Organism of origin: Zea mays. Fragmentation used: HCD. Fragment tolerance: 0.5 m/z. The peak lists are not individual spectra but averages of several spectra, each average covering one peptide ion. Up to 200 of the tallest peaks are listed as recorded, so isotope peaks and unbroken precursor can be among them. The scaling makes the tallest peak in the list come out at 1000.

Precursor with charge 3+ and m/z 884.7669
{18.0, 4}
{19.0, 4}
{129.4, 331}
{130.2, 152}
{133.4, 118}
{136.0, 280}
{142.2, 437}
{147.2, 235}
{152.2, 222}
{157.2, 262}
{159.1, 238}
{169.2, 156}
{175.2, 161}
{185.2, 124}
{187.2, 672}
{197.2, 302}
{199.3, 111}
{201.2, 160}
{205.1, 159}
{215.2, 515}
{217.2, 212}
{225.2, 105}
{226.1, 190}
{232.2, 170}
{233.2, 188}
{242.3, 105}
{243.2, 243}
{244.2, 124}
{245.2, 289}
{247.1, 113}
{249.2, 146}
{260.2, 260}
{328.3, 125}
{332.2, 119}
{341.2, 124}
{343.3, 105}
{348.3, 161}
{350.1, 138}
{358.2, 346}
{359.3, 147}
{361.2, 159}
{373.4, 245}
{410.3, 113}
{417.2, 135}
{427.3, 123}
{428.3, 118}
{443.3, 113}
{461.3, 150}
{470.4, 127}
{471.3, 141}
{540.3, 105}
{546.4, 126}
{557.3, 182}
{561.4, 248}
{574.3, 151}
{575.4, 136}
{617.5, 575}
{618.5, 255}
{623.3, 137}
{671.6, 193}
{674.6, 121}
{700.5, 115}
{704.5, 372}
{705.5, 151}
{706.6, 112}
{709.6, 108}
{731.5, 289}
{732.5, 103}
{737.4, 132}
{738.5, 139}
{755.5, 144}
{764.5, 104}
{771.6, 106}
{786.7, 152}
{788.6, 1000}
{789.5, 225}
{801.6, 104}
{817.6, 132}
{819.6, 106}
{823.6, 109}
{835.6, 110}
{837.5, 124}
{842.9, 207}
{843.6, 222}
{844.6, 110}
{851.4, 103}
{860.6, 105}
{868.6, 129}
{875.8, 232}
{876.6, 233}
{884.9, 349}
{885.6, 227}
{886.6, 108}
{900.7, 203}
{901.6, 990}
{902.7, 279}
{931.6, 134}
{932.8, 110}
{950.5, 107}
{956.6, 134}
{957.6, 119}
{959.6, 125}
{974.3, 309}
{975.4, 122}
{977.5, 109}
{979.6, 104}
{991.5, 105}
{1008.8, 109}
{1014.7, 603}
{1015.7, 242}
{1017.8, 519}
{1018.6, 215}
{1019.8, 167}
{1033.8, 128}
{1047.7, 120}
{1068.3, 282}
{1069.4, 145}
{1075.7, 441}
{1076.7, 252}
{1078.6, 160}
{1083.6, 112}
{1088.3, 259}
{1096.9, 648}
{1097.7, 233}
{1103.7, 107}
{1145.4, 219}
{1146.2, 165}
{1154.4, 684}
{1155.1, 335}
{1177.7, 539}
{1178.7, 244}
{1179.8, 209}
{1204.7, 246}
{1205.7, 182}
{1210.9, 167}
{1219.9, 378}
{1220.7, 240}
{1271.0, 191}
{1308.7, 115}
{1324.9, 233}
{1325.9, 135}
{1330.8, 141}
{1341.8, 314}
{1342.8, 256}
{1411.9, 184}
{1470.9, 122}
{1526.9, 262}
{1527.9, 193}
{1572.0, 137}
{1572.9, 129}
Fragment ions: [(147.2, "y1 +K"), (260.2, "y2 +L"), (373.4, "y3 +L"), (617.5, "y5 +PF"), (704.5, "y6 +S"), (817.6, "y7 +L"), (931.6, "y8 +N"), (1075.7, "y10 +GS"), (1204.7, "y11 +E"), (1341.8, "y12 +H"), (671.6, "y12^2+"), (1470.9, "y13 +E"), (786.7, "y14^2+ +T"), (900.7, "y16^2+ +DL"), (974.3, "y17^2+ +F"), (1017.8, "y18^2+ +S"), (1068.3, "y19^2+ +T"), (1096.9, "y20^2+ +G"), (1154.4, "y21^2+ +D"), (1219.9, "y22^2+ +M"), (215.2, "b2 +LT"), (461.3, "b4 +MD"), (242.3, "y2-18"), (243.2, "y2-17"), (197.2, "b2-18"), (443.3, "b4-18"), (187.2, "a2"), (618.5, "y5 isotope"), (705.5, "y6 isotope"), (1076.7, "y10 isotope"), (1205.7, "y11 isotope"), (1342.8, "y12 isotope")]
Best candidate: LTMDGTSFDLTEHEGSNLSPFLLK
Match probability: 99%
Calculated monoisotopic mass: 2651.2789 Da; Backbone bonds with an ion: 19 of 23